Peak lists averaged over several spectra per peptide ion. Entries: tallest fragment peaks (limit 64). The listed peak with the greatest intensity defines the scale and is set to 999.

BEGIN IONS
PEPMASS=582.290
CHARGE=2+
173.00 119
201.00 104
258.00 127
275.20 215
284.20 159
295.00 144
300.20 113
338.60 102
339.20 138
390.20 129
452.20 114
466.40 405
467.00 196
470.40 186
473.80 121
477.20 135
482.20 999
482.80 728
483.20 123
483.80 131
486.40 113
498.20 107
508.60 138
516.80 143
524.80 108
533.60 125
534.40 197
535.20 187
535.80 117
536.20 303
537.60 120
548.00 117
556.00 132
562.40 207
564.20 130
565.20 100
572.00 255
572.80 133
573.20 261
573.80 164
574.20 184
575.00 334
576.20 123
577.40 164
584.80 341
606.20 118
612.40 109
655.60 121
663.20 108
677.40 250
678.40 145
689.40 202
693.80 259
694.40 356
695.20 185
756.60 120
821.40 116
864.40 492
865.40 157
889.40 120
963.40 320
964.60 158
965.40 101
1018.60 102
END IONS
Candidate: TVVGIC(cam)GSDQK
Est. probability: 0.99
Other possibilities: none in contention
Modified residues: carbamidomethylation on C6 | Calculated monoisotopic mass: 1162.5652 Da | Bonds covered: 7 of 10 | Order not shown by the fragments: T1-V2, G4-I5, Q10-K11
Ion assignments:
b2 201.00
y2 275.20
b3 300.20
b4-H2O 339.20
y3 390.20
b5 470.40
y4 477.20
y9(2+) 482.20
y5 534.40
p-H2O(2+) 573.20
b6-H2O 612.40
y6 694.40
y8 864.40
y8 isotope 865.40
b9 889.40
y9 963.40
y9 isotope 964.60

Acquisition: Sample: Danio rerio. Fragmentation method: CID. Fragment m/z values are accurate only to about 0.5.